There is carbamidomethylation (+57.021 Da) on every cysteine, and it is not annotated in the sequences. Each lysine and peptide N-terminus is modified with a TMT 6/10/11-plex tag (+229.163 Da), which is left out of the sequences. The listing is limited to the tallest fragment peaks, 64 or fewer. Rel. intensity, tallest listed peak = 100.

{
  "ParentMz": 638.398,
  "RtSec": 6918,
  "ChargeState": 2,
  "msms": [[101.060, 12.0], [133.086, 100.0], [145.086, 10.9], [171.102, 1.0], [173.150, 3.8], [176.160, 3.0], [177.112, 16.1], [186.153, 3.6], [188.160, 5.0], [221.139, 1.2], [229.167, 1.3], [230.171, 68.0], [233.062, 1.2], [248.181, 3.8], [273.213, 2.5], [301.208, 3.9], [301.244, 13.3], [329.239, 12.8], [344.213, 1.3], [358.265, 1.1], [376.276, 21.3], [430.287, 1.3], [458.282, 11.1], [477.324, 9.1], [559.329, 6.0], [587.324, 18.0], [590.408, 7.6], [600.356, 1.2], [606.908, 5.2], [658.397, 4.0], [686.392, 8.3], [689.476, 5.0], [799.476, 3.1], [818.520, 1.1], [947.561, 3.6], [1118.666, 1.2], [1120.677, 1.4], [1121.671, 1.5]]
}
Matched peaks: 376.276: y1, 477.324: y2, 590.408: y3, 689.476: y4, 818.520: y5, 947.561: y6, 329.239: b1, 458.282: b2, 587.324: b3, 686.392: b4, 799.476: b5, 358.265: y1-H2O, 301.244: a1, 430.287: a2, 559.329: a3, 658.397: a4, 230.171: whole tag
Matches:
* VEEVLTK 0.99
PTMs: only the fixed ones
Share of listed intensity explained: 52%
Backbone bonds with an ion: 6 of 6
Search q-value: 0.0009
Protein's organism: Emiliania huxleyi

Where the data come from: Sample: Emiliania huxleyi. Protein digestion was performed with trypsin. Fragmentation by HCD; spectra measured on Q Exactive HF.